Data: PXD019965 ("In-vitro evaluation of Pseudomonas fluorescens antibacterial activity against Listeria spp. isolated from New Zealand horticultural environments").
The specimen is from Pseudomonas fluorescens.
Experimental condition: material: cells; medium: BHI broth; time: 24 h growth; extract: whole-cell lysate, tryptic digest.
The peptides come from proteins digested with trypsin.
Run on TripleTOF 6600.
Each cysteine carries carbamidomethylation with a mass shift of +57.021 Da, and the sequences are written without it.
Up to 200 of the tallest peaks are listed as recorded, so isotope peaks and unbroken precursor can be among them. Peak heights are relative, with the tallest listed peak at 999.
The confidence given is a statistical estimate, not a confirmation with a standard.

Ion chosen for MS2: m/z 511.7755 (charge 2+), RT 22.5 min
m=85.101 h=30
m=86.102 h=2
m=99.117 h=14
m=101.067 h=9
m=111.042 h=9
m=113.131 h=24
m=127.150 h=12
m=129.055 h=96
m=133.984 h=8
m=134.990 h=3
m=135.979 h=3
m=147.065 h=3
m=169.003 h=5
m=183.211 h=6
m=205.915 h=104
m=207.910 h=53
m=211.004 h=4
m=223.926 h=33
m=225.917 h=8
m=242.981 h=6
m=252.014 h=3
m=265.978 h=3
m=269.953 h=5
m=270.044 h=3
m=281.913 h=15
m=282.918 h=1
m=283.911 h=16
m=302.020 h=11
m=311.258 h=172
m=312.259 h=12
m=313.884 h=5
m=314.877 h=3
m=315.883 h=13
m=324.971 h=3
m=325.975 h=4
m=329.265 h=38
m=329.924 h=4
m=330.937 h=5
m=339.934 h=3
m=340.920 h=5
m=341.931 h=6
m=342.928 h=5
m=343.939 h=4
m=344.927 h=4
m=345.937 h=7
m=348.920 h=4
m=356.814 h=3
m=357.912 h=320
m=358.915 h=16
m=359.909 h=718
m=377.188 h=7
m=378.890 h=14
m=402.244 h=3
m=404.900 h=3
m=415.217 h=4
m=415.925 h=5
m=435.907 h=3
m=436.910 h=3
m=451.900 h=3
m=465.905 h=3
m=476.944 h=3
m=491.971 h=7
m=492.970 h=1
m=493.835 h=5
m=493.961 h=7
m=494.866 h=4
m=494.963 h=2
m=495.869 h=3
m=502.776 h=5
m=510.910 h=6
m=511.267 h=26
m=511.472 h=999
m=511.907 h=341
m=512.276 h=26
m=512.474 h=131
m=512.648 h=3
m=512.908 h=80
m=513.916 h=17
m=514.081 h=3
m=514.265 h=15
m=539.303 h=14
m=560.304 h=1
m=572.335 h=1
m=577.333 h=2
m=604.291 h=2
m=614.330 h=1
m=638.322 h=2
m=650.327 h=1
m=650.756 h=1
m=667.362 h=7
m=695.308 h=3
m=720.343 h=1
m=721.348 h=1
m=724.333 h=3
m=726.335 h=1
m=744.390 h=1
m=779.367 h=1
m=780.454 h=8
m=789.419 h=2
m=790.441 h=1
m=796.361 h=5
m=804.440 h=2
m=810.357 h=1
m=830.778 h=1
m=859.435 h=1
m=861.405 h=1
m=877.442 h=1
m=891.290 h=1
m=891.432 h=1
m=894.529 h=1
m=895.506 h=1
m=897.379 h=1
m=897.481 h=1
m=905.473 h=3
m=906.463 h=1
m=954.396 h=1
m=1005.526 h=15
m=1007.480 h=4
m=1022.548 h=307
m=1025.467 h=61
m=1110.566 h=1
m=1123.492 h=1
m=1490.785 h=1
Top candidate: QNLQHQVR
P(correct): 90%
Mods: none
Chemical formula: C42H71N17O13
Precursor error: -5.2 ppm
Matched intensity: 9%
Backbone bonds with an ion: 4 of 7
What each peak is: y3 +QVR (402.244) | y4 +H (539.303) | y5 +Q (667.362) | y6 +L (780.454) | y5-NH3 (650.327) | b5-NH3 (604.291) | precursor-H2O++ (502.776) | precursor (1022.548)